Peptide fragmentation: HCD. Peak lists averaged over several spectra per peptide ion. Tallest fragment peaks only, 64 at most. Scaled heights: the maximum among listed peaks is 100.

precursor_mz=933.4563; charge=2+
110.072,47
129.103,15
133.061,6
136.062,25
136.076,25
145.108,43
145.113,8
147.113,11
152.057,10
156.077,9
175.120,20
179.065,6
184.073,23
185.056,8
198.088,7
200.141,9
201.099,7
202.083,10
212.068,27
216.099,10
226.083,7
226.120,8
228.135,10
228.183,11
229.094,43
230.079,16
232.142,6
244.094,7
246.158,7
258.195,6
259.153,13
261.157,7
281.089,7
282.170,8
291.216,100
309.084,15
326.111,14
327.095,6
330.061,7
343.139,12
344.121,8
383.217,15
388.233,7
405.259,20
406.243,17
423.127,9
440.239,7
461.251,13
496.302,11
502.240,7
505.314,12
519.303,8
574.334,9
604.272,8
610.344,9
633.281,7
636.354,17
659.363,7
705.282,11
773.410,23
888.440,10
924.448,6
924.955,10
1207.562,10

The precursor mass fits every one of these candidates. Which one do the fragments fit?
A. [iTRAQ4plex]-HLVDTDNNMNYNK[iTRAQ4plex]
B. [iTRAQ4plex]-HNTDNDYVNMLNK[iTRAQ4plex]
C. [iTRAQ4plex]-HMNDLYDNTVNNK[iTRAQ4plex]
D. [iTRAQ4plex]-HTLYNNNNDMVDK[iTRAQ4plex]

The answer is [iTRAQ4plex]-HTLYNNNNDMVDK[iTRAQ4plex], option D.

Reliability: almost certain, 99%
Interpreted peaks: y1 291.216, y2 406.243, y3 505.314, y4 636.354, y9 1207.562, b1 282.170, b2 383.217, b3 496.302, b4 659.363, b5 773.410, y2-H2O 388.233, precursor-H2O++ 924.448, precursor-NH3++ 924.955, int(NNN) 343.139, int(NND) 344.121, H immonium 110.072, Y immonium 136.076, intact tag 145.108